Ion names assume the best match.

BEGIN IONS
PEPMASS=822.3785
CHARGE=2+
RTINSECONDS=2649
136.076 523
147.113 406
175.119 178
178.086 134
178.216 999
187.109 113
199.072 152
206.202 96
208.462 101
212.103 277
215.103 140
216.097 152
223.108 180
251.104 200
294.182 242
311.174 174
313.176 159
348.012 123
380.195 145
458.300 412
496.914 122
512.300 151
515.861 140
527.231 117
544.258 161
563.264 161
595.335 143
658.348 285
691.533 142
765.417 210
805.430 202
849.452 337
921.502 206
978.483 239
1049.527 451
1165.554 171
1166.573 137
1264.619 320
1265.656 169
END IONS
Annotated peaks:
147.11,y1 +K
294.18,y2 +F
849.45,y7
978.48,y8 +E
1049.53,y9 +A
1264.62,y11 +SQ
251.10,b2 +YS
223.11,a2
136.08,imm(Y)
Shortlist: {"YSESQAEGQEQLFK": 0.99}
Modifications: none | Calculated monoisotopic mass: 1642.7475 Da | Mass error: -3.1 ppm | Share of listed intensity explained: 33% | Bond coverage: 7 of 13 | Protein match: Intermembrane lipid transfer protein VPS13D (VPS13D, Q5THJ4)

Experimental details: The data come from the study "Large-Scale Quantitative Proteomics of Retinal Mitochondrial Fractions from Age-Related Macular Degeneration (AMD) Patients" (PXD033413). The biological source of the sample is Homo sapiens. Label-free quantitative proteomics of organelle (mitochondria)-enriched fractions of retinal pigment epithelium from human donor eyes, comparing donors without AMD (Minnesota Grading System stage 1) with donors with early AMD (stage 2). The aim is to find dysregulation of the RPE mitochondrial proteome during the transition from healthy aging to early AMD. Recorded for this sample: material: retinal pigment epithelium, organelle-enriched fraction; clinical group: early AMD (Minnesota Grading System stage 2). Protein digestion was performed with trypsin. Acquisition was done on Orbitrap Fusion Lumos.